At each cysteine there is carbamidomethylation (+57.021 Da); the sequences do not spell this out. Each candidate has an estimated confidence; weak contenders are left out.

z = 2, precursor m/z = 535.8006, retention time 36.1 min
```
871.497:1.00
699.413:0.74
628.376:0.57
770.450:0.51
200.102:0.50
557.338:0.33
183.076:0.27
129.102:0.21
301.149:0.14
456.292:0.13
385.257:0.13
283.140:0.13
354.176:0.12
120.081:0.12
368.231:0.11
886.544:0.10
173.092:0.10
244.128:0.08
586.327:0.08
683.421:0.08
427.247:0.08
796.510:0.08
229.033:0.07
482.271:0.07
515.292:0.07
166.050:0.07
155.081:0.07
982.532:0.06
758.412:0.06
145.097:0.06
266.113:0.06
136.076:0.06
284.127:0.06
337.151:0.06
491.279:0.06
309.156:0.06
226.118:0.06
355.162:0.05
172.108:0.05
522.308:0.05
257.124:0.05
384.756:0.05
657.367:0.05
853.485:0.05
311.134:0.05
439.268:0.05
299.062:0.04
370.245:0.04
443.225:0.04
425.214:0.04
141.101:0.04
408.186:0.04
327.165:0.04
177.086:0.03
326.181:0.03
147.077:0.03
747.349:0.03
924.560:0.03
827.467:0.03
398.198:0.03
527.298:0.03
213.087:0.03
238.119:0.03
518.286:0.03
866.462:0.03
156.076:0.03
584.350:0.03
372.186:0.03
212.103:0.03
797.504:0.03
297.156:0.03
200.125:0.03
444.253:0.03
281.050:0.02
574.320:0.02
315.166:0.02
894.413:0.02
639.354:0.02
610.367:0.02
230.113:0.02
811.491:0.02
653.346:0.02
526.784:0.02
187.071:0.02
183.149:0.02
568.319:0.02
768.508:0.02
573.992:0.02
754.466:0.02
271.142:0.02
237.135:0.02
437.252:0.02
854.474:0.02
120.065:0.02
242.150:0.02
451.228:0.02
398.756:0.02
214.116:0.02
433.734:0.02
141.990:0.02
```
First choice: AQTAAATAPRI
Confidence in the match: confident
Monoisotopic mass: 1069.5880 Da | Precursor mass error: -1.3 ppm | Backbone bonds with an ion: 7 of 10 | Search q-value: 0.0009 | Source protein: Succinate dehydrogenase [ubiquinone] iron-sulfur subunit, mitochondrial (SDHB, P21912) | Specificity: one end was not made by the enzyme | Order not shown by the fragments: A1-Q2, P9-I11
What each peak is: 871.50: y9 | 699.41: y7 | 628.38: y6 | 770.45: y8 | 200.10: b2 | 557.34: y5 | 183.08: b2-NH3 | 301.15: b3 | 456.29: y4 | 385.26: y3 | 283.14: b3-H2O | 354.18: b4-H2O | 368.23: y3-NH3 | 173.09: internal-TA | 244.13: internal-TAA | 427.25: y9-H2O^2 | 155.08: internal-TA-H2O | 982.53: y10-NH3 | 145.10: internal-TA-CO | 491.28: y10-H2O^2 | 226.12: internal-TAA-H2O | 355.16: b4-NH3 | 172.11: a2 | 853.49: y9-H2O | 439.27: y4-NH3 | 443.23: b5 | 425.21: b5-H2O | 372.19: b4 | 212.10: internal-QT-H2O | 315.17: internal-TAAA | 610.37: y6-H2O | 230.11: internal-QT | 854.47: y9-NH3 | 214.12: internal-AAA

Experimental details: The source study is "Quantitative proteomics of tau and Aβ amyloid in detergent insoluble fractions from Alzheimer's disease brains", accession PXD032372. Biological source: Homo sapiens. Recorded for this sample: material: frontal cortex; clinical group: Alzheimer's disease. The protease here was Lys-N. Instrument used: Orbitrap Eclipse. Fragmentation used: HCD.